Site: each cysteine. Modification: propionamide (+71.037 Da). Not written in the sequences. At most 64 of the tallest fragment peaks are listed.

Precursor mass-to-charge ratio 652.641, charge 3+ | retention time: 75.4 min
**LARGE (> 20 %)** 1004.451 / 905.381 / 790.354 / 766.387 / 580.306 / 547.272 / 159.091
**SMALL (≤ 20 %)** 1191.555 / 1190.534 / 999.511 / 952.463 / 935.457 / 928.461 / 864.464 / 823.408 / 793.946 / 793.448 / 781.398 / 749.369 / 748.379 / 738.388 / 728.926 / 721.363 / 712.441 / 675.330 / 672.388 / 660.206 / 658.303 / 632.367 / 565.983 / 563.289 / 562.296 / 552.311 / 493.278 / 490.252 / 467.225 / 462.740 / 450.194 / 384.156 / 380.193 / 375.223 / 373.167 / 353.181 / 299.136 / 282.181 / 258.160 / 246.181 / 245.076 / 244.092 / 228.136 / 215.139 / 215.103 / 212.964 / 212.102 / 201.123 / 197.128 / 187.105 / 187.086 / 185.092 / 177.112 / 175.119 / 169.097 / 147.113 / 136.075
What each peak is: {"y_1": 147.113, "imm. W": 159.091, "PA internal": 169.097, "b_2": 185.092, "PN internal": 212.102, "VN[Deamidated] internal": 215.103, "DQ internal": 244.092, "DE internal": 245.076, "y_2": 246.181, "PAL internal": 282.181, "b_3": 299.136, "WW internal": 373.167, "y_3": 375.223, "PNPA internal": 380.193, "b_5-NH3": 450.194, "b_5": 467.225, "y_4": 490.252, "PNPAL internal": 493.278, "y_5": 547.272, "a_6": 552.311, "b_6-H2O": 562.296, "b_6": 580.306, "y_6-NH3": 658.303, "y_6": 675.330, "a_7": 738.388, "b_7-H2O": 748.379, "b_7": 766.387, "y_7": 790.354, "y_8": 905.381, "b_8": 952.463, "y_9": 1004.451, "y_10": 1190.534}
Proposed sequence: SPNPALWWVN[Deamidated]DQGDEVK, 99%
Modifications: deamidation on N10
Matched intensity: 71%
Bond coverage: 14 of 16
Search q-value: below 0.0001
From protein: Acyl-coenzyme A synthetase ACSM1, mitochondrial (ACSM1, Q9BEA2)
Protein positions: 69-85
Species: Bos taurus
Precursor neutral mass: 1954.901 Da

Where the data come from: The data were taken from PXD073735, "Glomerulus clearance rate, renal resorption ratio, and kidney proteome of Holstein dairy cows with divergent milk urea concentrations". The sample originates from Bos taurus. Conditions of this sample: strain: German Holstein; material: kidney cortex and medulla; medium: total mixed ration, 15% crude protein. Digestion: trypsin. Acquisition instrument: Q Exactive HF.